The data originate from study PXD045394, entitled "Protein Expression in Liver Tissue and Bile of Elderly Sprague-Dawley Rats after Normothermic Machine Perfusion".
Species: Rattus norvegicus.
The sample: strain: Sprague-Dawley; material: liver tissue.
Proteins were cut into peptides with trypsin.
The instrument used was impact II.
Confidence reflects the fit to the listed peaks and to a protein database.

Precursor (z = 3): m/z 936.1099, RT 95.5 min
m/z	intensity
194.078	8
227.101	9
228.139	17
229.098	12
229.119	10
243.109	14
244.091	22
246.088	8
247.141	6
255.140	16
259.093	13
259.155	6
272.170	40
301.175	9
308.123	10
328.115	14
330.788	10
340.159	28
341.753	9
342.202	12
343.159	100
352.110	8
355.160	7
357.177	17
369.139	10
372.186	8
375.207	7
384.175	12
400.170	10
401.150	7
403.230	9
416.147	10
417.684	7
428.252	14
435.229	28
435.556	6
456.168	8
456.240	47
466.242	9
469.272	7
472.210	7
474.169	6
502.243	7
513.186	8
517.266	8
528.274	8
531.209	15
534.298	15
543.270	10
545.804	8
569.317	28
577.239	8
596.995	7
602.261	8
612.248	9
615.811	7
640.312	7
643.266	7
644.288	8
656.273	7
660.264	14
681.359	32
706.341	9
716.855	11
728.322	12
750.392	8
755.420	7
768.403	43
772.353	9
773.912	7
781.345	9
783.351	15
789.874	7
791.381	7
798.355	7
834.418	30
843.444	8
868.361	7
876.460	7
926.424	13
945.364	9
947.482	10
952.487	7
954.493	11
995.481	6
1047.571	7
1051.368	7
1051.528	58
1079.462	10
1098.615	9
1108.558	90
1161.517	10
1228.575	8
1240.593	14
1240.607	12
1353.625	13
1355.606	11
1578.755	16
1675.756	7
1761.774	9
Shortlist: {"VQDIIWSQEEPQNMGPWSFVYPR": "confident"}
Modifications: none | Formula: C129H184N32O37S | Precursor error: -5.1 ppm | Cleavages seen: 14 of 22 | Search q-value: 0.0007 | Protein: 2-oxoadipate dehydrogenase complex component E1 (Dhtkd1, Q4KLP0) | Species: Rattus norvegicus | Precursor neutral mass: 2805.308 Da | Order taken from the database: V1-D3, S7-E10, P11-Q12, N13-M14, P22-R23
Matched peaks: 272.170 [y2 +PR], 435.229 [y3 +Y], 534.298 [y4 +V], 681.359 [y5 +F], 768.403 [y6 +S], 954.493 [y7 +W], 1051.528 [y8 +P], 1108.558 [y9 +G], 1353.625 [y11 +NM], 1578.755 [y13 +PQ], 789.874 [y13^2+], 343.159 [b3 +VQD], 456.240 [b4 +I], 569.317 [b5 +I], 755.420 [b6 +W], 1228.575 [b10], 255.140 [y2-NH3], 750.392 [y6-H2O], 517.266 [y8-H2O^2+], 781.345 [y13-NH3^2+], 952.487 [b8-H2O], 340.159 [int. PQN], 342.202 [int. DII], 355.160 [int. EPQ], 357.177 [int. QDI], 528.274 [int. DIIW]